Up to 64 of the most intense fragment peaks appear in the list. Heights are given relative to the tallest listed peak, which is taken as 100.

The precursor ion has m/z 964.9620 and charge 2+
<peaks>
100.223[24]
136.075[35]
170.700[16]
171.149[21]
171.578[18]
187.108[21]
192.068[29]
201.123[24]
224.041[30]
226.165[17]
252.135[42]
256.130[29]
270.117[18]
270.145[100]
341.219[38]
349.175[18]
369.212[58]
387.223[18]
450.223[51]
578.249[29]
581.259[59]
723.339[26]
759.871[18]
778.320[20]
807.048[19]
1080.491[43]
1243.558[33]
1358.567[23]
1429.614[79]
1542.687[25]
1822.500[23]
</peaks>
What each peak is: [(136.075, "immonium Y"), (187.108, "internal-SV"), (201.123, "b2+"), (270.145, "b3-H2O+"), (349.175, "y3+"), (369.212, "b4-H2O+"), (387.223, "b4+"), (450.223, "y4+"), (581.259, "y5+"), (723.339, "y7+"), (1080.491, "y10+"), (1243.558, "y11+"), (1358.567, "y12+"), (1429.614, "y13+"), (1542.687, "y14+")]
Interpretation: LSSVLADYDIEAAMTDSK, probability 99%
Calculated mass: 1927.9085 Da; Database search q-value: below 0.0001; Protein's organism: Bacillus subtilis; Residues whose order the peaks leave open: L1-S2, S3-V4, D9-E11, D16-K18

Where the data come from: Species: Bacillus subtilis subsp. subtilis str. 168. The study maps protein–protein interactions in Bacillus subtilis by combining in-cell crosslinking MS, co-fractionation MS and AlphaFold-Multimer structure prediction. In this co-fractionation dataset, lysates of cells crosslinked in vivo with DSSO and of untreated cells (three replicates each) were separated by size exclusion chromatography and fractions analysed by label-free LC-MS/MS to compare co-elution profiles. The sample: strain: 168. Enzyme used for proteolysis: trypsin. Recorded on Q Exactive.